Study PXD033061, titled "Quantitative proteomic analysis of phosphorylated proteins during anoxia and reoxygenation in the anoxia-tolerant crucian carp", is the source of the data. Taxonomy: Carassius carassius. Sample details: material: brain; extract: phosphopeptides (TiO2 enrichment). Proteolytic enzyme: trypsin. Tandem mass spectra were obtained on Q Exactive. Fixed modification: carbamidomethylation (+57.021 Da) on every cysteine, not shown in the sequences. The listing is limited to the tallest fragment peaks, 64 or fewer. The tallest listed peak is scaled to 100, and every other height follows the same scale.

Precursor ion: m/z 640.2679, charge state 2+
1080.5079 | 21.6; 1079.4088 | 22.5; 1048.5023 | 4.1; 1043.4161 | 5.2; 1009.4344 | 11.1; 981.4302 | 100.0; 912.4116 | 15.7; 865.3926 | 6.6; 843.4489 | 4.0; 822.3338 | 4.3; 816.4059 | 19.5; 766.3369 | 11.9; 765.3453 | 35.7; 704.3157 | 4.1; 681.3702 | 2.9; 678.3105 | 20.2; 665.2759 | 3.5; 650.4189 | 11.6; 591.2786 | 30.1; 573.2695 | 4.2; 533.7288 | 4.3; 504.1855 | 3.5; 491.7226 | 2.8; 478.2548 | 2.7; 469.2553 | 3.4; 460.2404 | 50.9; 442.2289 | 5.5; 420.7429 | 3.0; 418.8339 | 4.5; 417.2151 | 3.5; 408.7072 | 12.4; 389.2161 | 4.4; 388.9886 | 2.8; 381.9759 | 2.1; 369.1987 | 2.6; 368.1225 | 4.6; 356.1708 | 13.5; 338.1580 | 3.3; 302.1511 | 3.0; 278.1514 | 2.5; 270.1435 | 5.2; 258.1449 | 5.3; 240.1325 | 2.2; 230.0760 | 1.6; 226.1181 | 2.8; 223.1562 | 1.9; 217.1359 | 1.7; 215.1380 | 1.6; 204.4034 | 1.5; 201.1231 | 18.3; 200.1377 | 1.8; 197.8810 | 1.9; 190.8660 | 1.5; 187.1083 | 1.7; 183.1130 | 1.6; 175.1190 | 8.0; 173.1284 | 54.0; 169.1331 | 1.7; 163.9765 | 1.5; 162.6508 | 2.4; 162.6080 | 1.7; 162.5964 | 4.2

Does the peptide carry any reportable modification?
Yes, it carries phosphorylation on S3.

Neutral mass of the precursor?
M = (m/z − 1.00728) × 2 = 1278.521 Da.

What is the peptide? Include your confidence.
TVS[Phospho]FSSMPSEK (prob. 99%)

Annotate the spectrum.
173.1284,a_2
183.1130,b_2-H2O
201.1231,b_2
258.1449,y_2-H2O
270.1435,b_3-H3PO4
368.1225,b_3
417.2151,b_4-H3PO4
442.2289,y_4-H2O
460.2404,y_4
573.2695,y_5-H2O
591.2786,y_5
678.3105,y_6
765.3453,y_7
912.4116,y_8
981.4302,y_9-H3PO4
1079.4088,y_9
1080.5079,y_10-H3PO4

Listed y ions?
y4, y5, y6, y7, y8 and y9.

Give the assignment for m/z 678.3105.
The annotation at m/z 678.3105 is y_6, which stands for the last 6 residues (SMPSEK), charge 1+.